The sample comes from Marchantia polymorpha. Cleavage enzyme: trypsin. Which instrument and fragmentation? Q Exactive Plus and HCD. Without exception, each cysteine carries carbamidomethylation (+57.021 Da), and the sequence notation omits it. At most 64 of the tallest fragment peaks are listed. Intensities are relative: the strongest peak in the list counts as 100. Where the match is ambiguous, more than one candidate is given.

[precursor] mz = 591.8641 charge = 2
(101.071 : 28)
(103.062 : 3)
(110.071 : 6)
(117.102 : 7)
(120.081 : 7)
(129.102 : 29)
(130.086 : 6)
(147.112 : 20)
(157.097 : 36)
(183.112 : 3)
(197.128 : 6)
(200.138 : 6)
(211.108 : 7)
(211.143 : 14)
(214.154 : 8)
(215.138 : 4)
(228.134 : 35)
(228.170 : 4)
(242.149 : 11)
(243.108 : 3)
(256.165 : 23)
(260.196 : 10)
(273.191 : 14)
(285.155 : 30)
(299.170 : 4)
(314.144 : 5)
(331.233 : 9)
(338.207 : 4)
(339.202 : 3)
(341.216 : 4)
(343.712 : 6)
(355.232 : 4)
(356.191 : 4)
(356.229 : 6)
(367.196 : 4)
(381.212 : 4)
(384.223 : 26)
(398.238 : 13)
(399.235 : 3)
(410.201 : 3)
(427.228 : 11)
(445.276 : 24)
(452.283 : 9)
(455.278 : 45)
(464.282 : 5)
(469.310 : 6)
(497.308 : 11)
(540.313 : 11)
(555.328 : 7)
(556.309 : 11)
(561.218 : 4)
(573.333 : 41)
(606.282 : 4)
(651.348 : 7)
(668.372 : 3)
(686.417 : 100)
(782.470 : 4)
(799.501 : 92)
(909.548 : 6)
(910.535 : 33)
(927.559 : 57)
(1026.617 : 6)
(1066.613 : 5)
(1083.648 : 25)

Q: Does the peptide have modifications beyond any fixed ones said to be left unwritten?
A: Negative.

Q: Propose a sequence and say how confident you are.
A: VGVQIIQNALK
Match probability: 0.99
Not ruled out: n/a

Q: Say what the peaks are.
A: {"101.071": "Q immonium", "129.102": "a2", "130.086": "y1-17", "147.112": "y1", "157.097": "b2", "200.138": "int. VQ-28", "214.154": "int. QI-28", "228.134": "int. VQ", "228.170": "a3", "242.149": "int. QI", "243.108": "int. QN", "256.165": "b3", "260.196": "y2", "285.155": "int. GVQ", "299.170": "int. NAL", "314.144": "int. QNA", "331.233": "y3", "341.216": "int. VQI", "343.712": "y6^2", "355.232": "int. QII", "356.191": "int. IQN", "356.229": "a4", "367.196": "b4-17", "384.223": "b4", "398.238": "int. GVQI", "427.228": "int. IQNA", "445.276": "y4", "464.282": "y8^2", "469.310": "a5", "497.308": "b5", "556.309": "y5-17", "573.333": "y5", "686.417": "y6", "782.470": "y7-17", "799.501": "y7", "910.535": "y8-17", "927.559": "y8", "1066.613": "y10-17", "1083.648": "y10"}

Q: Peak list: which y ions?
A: y1, y2, y3, y4, y5, y6, y7, y8 and y10.